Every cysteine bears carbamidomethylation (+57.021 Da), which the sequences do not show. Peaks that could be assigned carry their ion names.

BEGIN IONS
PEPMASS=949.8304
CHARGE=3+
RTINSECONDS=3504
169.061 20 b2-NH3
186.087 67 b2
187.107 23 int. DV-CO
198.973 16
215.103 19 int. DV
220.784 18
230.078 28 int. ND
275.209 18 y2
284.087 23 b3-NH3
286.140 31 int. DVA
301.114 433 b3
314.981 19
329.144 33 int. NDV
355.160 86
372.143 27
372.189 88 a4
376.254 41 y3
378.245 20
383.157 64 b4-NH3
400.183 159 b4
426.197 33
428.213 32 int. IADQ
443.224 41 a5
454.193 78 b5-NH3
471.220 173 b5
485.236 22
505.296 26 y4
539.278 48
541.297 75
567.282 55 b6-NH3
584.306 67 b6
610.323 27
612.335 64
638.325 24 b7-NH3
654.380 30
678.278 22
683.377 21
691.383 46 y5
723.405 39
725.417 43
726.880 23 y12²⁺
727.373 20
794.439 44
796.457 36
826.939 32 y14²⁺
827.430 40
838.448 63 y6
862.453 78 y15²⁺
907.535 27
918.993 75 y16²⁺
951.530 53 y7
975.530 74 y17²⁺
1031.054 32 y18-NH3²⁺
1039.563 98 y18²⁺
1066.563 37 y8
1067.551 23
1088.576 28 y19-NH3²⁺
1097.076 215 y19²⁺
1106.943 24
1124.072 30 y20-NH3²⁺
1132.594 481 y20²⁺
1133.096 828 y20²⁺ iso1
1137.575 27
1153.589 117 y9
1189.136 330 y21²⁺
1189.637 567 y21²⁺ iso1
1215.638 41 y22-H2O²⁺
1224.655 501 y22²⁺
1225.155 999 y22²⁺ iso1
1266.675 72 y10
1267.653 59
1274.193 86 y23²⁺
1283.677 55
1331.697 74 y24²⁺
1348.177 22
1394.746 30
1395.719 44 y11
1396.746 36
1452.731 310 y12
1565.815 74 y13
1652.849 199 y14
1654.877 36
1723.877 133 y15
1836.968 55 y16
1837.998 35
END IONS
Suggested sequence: ANDVAIADQLLASIGQ[Deamidated]ISDIFWETKK
ID confidence: 95%
Elemental formula: C128H203N31O42
Calculated mass: 2846.4702 Da
Mass error: -0.3 ppm
Matched intensity: 87%
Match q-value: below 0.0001
Taxon: Ferrimicrobium acidiphilum
Residues the ladder does not order: A1-N2

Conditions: The sample was prepared from Ferrimicrobium acidiphilum DSM 19497. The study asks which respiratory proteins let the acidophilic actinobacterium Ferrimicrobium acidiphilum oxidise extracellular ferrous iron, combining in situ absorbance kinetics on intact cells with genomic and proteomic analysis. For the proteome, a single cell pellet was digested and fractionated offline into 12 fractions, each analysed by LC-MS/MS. Recorded for this sample: strain: DSM 19497; material: cells. Peptides were generated by digestion with trypsin. The fragmentation method was HCD, and the measurements were made on Orbitrap Fusion.